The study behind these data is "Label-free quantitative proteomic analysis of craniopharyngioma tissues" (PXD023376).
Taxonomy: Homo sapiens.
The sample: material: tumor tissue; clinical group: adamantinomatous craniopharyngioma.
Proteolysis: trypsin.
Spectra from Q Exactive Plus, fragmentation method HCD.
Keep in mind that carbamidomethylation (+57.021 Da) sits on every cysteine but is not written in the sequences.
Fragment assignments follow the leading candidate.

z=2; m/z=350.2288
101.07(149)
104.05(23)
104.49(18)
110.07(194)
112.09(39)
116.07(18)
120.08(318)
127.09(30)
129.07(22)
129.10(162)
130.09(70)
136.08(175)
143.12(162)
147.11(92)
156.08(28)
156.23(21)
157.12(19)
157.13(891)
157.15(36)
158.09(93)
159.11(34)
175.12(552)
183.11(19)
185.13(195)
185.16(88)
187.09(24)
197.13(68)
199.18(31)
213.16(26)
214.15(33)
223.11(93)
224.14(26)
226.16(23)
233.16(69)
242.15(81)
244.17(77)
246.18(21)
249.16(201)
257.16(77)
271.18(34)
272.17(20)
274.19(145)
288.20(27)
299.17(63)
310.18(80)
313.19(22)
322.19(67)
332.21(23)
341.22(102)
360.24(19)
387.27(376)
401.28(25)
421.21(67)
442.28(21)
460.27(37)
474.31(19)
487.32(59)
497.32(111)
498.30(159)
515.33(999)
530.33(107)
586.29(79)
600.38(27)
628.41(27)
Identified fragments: imm R-NH3 112.09 | a2 157.13 | y1-NH3 158.09 | y1 175.12 | b2 185.13 | a3 214.15 | b3-H2O 224.14 | b3 242.15 | y2-NH3 271.18 | y2 288.20 | b4 299.17 | parent-H2O++ 341.22 | y3 401.28 | y5-NH3 498.30 | y5 515.33 | y6 628.41
Peptide candidates: {"ALGGLLR": 0.98}
Precursor mass error: -1.2 ppm; Intensity explained: 48%; Taxon: Homo sapiens; Measured neutral mass: 698.443 Da